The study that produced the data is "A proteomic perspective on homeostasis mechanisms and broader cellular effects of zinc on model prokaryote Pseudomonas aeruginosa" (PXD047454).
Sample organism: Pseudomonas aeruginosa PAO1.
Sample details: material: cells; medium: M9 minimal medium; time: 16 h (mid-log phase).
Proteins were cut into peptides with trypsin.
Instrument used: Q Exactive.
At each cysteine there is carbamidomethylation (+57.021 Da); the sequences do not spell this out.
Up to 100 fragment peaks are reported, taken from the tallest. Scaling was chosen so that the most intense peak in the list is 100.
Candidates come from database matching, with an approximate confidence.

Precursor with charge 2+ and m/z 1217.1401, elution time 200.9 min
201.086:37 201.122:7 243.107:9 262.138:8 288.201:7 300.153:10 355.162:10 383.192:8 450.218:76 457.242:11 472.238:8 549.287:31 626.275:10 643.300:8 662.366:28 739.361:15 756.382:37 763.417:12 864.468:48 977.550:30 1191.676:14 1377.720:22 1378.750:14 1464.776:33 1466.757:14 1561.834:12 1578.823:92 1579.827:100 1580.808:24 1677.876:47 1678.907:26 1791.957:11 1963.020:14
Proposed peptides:
1. AEVTAGNLVNSGETLLTTLVSTDK, 99%
Elemental formula: C103H177N27O40 | Matched intensity: 83% | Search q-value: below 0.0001 | Protein: Resistance-Nodulation-Cell Division (RND) multidrug efflux membrane fusion protein MexE (mexE, Q9I0Y9) | Taxon: Pseudomonas aeruginosa | Observed mass: 2432.266 Da | Residues whose order the peaks leave open: A1-E2, T4-A5, G6-N7, G12-E13, T14-L15, S21-T22, D23-K24
Peak labels: b2 at 201.086; VT internal at 201.122; AGN internal at 243.107; y2 at 262.138; b3 at 300.153; b4-18 at 383.192; y4 at 450.218; b5 at 472.238; y5 at 549.287; b7-17 at 626.275; b7 at 643.300; y6 at 662.366; b8-17 at 739.361; b8 at 756.382; y7 at 763.417; y8 at 864.468; y9 at 977.550; y11 at 1191.676; y13 at 1377.720; y14 at 1464.776; y15 at 1578.823; y15 isotope at 1579.827; y16 at 1677.876